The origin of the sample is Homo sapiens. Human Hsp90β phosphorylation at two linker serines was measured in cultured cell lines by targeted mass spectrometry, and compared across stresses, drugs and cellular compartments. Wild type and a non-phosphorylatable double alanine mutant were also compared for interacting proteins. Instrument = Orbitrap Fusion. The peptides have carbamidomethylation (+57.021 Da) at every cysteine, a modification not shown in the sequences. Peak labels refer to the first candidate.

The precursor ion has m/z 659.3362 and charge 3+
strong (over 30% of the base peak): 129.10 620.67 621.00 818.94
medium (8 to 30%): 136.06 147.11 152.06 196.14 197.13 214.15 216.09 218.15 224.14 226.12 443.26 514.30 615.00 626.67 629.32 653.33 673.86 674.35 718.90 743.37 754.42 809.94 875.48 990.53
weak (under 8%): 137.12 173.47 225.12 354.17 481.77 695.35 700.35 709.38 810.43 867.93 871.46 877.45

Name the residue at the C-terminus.
That is lysine (K).

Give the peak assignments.
y1 +K (147.11), y2 +A (218.15), y4 +PQ (443.26), y5 +A (514.30), y6 +D (629.32), y7 +N (743.37), y8 +K (871.46), y15 2+ (867.93), y1-H2O (129.10), y13-H3PO4 2+ (718.90), y14-H3PO4 2+ (754.42), y15-H3PO4 2+ (818.94), y16-H3PO4 2+ (875.48), b2-H2O (224.14), b2-NH3 (225.12), b3-NH3 (354.17), b6-NH3 (695.35), a2 (214.15), precursor-H3PO4 3+ (626.67), precursor-H2O 3+ (653.33), internal PQ (226.12)

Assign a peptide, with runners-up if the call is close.
QLEANRLS[Phospho]LKNDAPQAK (99%)

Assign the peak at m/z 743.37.
What appears at m/z 743.37 is y7, namely the last 7 residues (NDAPQAK), charge 1+.

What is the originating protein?
Zinc finger CCHC domain-containing protein 9 (ZCCHC9, Q8N567), residues 41 to 57.

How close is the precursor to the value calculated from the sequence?
Error -1.0 ppm vs. calculated m/z 659.3369.

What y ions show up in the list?
y1, y2, y4, y5, y6, y7, y8 and y15.